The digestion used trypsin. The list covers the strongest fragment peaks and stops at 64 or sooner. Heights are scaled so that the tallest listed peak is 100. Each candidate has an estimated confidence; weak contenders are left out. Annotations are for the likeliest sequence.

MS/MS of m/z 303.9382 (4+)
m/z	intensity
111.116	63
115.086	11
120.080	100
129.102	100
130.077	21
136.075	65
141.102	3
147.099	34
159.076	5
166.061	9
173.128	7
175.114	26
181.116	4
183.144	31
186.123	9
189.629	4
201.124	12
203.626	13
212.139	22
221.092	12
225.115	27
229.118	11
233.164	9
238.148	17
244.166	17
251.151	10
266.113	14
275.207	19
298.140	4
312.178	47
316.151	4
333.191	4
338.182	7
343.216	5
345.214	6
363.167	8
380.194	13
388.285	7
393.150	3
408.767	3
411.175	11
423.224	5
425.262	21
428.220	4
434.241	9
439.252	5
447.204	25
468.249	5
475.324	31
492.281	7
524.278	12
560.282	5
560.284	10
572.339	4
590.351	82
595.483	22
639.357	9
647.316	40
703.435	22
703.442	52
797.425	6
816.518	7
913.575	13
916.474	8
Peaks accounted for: 275.207 -> y2 +KK | 475.324 -> y4 +SI | 590.351 -> y5 +D | 703.435 -> y6 +L | 816.518 -> y7 +I | 408.767 -> y7²⁺ | 913.575 -> y8 +P | 129.102 -> y1-H2O | 572.339 -> y5-H2O | 343.216 -> y6-H2O²⁺ | 380.194 -> b4-NH3
What it could be:
1. NGKPILDSIKK	0.99
PTMs: none
Theoretical neutral mass: 1211.7238 Da
Error: -0.1 ppm
Explained intensity: 25%
Cleavages seen: 6 of 10
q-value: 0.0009
Observed mass: 1211.724 Da
Order not shown by the fragments: N1-K3, S8-I9